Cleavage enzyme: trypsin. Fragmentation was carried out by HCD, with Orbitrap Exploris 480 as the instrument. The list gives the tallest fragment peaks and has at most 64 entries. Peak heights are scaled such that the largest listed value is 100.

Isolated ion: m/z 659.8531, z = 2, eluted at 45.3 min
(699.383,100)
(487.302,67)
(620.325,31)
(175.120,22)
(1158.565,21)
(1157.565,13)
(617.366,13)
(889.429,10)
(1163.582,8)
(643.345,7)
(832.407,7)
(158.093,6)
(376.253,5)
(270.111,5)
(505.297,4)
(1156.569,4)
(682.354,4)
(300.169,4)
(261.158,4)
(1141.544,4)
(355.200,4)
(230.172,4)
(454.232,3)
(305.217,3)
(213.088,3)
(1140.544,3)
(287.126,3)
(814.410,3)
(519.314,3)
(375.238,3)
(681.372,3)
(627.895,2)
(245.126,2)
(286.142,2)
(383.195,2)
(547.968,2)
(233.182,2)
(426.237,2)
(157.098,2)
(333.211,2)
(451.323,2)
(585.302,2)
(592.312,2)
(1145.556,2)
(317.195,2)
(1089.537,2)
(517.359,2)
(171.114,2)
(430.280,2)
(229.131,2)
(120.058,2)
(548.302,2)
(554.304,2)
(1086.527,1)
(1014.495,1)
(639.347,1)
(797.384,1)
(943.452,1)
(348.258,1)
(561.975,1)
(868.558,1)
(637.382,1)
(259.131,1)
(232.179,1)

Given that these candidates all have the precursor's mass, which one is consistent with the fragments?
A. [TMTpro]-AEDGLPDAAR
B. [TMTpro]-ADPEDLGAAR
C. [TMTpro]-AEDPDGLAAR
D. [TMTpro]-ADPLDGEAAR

C, i.e. [TMTpro]-AEDPDGLAAR.

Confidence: confident
Labelled peaks: 699.383 y(7), 487.302 y(5), 620.325 b(3), 175.120 y(1), 889.429 b(6), 832.407 b(5), 158.093 y(1)-NH3, 376.253 b(1), 270.111 internal PDG, 505.297 b(2), 682.354 y(7)-NH3, 300.169 y(3)-NH3, 454.232 internal PDGLA, 305.217 whole tag, 213.088 internal DP, 814.410 y(8), 681.372 y(7)-H2O, 286.142 internal DGL, 383.195 internal PDGL, 585.302 y(6)-NH3, 317.195 y(3), 171.114 internal GL, 430.280 y(4), 229.131 y(2)-NH3, 797.384 y(8)-NH3, 943.452 y(9), 348.258 a(1)